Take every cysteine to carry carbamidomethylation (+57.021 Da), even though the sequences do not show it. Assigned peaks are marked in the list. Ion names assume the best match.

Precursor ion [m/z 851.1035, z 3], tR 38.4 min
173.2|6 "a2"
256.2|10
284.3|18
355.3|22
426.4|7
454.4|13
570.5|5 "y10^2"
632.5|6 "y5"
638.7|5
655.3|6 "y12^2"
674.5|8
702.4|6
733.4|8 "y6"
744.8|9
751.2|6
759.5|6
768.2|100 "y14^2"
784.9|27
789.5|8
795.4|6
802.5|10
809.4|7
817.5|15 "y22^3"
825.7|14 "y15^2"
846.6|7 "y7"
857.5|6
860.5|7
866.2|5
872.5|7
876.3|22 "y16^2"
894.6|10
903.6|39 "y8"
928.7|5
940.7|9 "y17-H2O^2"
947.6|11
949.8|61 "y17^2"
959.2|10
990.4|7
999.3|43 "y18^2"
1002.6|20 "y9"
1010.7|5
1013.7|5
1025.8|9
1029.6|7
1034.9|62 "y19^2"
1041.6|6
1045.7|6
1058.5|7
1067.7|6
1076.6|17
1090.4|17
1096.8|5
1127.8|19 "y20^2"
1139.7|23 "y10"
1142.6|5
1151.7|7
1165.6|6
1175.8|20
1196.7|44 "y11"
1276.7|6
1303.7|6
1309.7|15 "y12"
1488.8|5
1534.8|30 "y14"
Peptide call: TVPWAVFTDPQIGHVGLTEQEAR, probability 99%
Formula: C115H175N31O35 | Theoretical neutral mass: 2550.2867 Da | Precursor mass error: +0.8 ppm | Bond coverage: 16 of 22 | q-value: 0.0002 | Measured neutral mass: 2550.289 Da

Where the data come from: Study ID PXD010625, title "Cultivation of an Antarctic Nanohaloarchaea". Experimental condition: run type: fraction series; organism: Candidatus Nanohaloarchaeum antarcticus with Halorubrum lacusprofundi (enrichment co-culture); material: cells (whole cell protein extract); extract: SDS-PAGE gel slice, in-gel trypsin digest; fraction: gel slice 52-95 kDa. Proteolysis was carried out with trypsin. The peptides were measured on Orbitrap Fusion Lumos. Low-resolution MS/MS; allow 0.5 m/z on fragment masses.